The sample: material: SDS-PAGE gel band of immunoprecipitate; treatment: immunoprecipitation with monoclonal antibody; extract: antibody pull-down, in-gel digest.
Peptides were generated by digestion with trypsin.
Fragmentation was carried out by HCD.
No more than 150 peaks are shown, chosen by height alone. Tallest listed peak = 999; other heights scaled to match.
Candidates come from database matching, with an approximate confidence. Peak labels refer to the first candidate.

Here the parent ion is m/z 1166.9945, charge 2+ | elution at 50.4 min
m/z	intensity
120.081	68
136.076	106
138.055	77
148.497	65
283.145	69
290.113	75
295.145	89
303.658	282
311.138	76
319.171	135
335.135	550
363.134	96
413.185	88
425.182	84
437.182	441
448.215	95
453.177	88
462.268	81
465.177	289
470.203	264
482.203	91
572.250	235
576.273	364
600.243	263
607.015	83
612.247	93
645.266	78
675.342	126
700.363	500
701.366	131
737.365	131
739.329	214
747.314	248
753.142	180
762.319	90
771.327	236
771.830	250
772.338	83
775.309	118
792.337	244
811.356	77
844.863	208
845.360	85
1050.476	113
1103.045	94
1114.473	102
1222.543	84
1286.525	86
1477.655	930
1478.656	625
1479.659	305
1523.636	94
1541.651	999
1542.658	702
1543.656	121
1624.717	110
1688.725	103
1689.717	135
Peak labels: y3 +SGR at 319.171, y4 +E at 448.215, y6 +GA at 576.273, y7 +V at 675.342, y10 +M[Oxidation]YE at 1114.473, y12 +GD at 1286.525, y15 +PGT at 1541.651, y15 2+ at 771.327, y16 +F at 1688.725, y16 2+ at 844.863, b3 +YGN at 335.135, b5 +YF at 645.266, b6 +F at 792.337, y15-CH4SO at 1477.655, y15-H2O at 1523.636, y15-CH4SO 2+ at 739.329, y15-H2O 2+ at 762.319, y16-CH4SO at 1624.717, b6-NH3 at 775.309, int NYF at 425.182, int GNYF at 482.203, int NYFF at 572.250, imm F at 120.081, imm Y at 136.076, y15 2+ iso1 at 771.830, y15 2+ iso2 at 772.338, y16 2+ iso1 at 845.360, y15-CH4SO iso1 at 1478.656, y15-CH4SO iso2 at 1479.659, y15 iso1 at 1542.658, y15 iso2 at 1543.656, y16 iso1 at 1689.717
Possible peptides:
1. YGNYFFPGTGDM[Oxidation]YEVGAESGR (85%)
Precursor error: +0.1 ppm; Bonds covered: 9 of 20; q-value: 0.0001